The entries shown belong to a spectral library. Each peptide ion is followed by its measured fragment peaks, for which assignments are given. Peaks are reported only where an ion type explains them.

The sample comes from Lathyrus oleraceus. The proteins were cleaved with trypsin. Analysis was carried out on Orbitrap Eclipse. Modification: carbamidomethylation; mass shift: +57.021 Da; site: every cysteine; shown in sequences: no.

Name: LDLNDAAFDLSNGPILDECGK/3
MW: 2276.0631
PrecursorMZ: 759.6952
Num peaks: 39
120.080 30 imm F
127.086 6 int. GP-CO
155.081 5 int. GP
183.149 15 int. PI-CO
201.123 23 a2
204.134 11 y2
211.144 6 int. PI
229.118 22 b2
230.077 7 int. ND
263.102 14 int. FD
301.114 10 int. NDA
334.140 11 int. AFD
342.202 7 b3
343.161 11 int. DLN
358.162 7 int. LDE
364.165 29 y3
372.151 8 int. NDAA
466.232 27 y8++
475.197 12 y4-H2O
493.208 29 y4
554.248 7 b5-NH3
571.272 11 b5
608.235 74 y5
642.310 11 b6
696.321 13 b7-NH3
713.345 18 b7
721.318 100 y6
834.401 24 y7
843.392 7 b8-NH3
860.412 8 b8
931.455 70 y8
975.442 26 b9
988.476 46 y9
1085.493 13 y10-NH3
1102.519 26 y10
1172.527 21 y11-NH3
1189.551 19 y11
1285.613 5 y12-NH3
1400.640 5 y13-NH3
Confidence: confident